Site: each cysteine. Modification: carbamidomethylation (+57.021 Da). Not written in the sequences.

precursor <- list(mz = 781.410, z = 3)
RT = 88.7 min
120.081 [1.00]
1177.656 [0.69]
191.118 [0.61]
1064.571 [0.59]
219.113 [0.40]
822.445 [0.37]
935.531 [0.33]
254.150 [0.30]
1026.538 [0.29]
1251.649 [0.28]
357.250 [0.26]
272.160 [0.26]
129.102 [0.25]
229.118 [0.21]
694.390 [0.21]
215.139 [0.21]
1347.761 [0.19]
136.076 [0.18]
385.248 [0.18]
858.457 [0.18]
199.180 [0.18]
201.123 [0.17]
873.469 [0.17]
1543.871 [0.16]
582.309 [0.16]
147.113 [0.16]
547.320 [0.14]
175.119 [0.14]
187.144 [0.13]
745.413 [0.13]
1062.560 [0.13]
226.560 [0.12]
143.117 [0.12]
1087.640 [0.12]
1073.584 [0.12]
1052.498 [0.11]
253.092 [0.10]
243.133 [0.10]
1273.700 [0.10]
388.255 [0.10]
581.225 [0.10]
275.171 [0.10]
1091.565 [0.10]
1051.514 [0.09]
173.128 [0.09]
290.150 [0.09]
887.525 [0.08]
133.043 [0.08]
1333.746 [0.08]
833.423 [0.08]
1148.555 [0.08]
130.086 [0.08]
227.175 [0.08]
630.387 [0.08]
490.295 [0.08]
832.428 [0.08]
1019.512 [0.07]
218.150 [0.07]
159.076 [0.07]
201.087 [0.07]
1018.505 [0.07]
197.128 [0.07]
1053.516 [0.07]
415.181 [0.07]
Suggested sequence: LDADVVIIHDPQPAYIPYFR (prob. 0.85) or another sequence or form (prob. 0.15)
Modifications: none; Calculated monoisotopic mass: 2341.2107 Da; Bonds covered: 8 of 19; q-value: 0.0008; Protein match: Glycosyltransferase (Ferpe_0502, H9UAU7); Order not shown by the fragments: L1-D2, A3-D4, V5-D10, P11-Q12, P13-A14, Y15-I16, Y18-F19
Ions assigned: 120.081 -> F immonium | 136.076 -> Y immonium | 175.119 -> y1+ | 201.123 -> a2+ | 229.118 -> b2+ | 243.133 -> y3++ | 272.160 -> a3+ | 415.181 -> b4+ | 582.309 -> y4+ | 858.457 -> y6+ | 1026.538 -> y8+ | 1091.565 -> b10+ | 1251.649 -> y10+

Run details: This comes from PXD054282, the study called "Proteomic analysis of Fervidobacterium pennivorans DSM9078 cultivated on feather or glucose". Taxon: Fervidobacterium pennivorans DSM 9078. Experimental condition: strain: DSM 9078; genome: CP003260. Digestion protease: trypsin. Acquired on Orbitrap Exploris 480.